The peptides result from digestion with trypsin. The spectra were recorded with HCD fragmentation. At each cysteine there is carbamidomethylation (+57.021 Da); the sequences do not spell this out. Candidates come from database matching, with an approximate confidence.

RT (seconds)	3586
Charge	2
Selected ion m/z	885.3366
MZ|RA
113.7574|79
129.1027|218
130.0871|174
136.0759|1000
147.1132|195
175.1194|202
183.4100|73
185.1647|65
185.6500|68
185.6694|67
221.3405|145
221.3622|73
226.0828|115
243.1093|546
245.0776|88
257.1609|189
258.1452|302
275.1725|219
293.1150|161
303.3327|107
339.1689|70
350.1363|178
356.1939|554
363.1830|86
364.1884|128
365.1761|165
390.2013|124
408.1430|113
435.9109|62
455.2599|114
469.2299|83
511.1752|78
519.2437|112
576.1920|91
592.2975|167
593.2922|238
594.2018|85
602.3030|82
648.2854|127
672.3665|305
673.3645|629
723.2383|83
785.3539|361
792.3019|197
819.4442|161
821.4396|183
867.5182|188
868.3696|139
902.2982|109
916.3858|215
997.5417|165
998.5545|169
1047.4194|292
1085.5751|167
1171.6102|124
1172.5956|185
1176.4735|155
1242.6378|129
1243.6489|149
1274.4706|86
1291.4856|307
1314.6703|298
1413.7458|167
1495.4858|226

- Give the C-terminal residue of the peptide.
  It is lysine (K).

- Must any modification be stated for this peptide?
  Nope.

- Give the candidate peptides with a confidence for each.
  1. ADYEDEMMHEEDQK	99%

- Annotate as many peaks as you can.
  {"129.10": "y1-H2O", "130.09": "y1-NH3", "136.08": "immonium Y", "147.11": "y1", "257.16": "y2-H2O", "258.15": "y2-NH3", "275.17": "y2", "350.14": "b3", "390.20": "y3", "408.14": "int(DYE)", "519.24": "y4", "576.19": "b5-H2O", "594.20": "b5", "648.29": "y5", "723.24": "b6", "785.35": "y6", "792.30": "y12^2+", "916.39": "y7", "1047.42": "y8", "1176.47": "y9", "1274.47": "y10-NH3", "1291.49": "y10", "1495.49": "b12"}

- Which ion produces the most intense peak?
  m/z 136.0759 is assigned as immonium Y, that is, the immonium ion of tyrosine.